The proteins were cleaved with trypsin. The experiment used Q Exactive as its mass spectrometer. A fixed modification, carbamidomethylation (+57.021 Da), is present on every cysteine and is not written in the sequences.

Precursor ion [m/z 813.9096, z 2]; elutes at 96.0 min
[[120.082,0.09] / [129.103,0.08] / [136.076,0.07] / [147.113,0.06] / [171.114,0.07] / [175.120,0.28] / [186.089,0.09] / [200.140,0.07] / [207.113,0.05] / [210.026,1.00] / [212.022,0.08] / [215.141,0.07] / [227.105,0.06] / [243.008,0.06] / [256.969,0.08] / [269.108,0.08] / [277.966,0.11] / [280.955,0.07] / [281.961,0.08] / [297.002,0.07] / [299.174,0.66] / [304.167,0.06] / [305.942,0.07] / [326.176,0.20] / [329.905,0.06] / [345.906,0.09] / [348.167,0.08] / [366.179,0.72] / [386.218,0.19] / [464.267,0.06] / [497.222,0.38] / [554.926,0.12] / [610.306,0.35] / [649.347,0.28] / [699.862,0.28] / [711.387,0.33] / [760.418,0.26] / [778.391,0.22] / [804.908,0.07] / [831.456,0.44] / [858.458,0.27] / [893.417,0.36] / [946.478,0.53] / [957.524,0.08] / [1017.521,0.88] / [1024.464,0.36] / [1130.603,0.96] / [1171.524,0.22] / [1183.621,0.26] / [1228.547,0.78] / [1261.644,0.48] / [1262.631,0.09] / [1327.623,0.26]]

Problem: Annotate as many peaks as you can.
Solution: y1 +R (175.120), y7 (760.418), y8 +A (831.456), y9 +D (946.478), y10 +A (1017.521), y11 +L (1130.603), y12 +M (1261.644), y13++ +H (699.862), b3 +LDH (366.179), b4 +M (497.222), b5 +L (610.306), b3-H2O (348.167), parent-H2O++ (804.908), internal AGG (186.089), internal HM (269.108)

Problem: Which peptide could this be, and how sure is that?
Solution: LDHMLADAGGMQLVR
Est. probability: 99%
Likely co-fragmented peptide: IGQVGFMDEGQAAFR, 2+, precursor 813.39. Ions: b2 (171.114), b3 (299.174), y4 (464.267), y6 (649.347), y7 (778.391), y8 (893.417), y9 (1024.464), y10 (1171.524), y11 (1228.547), y12 (1327.623)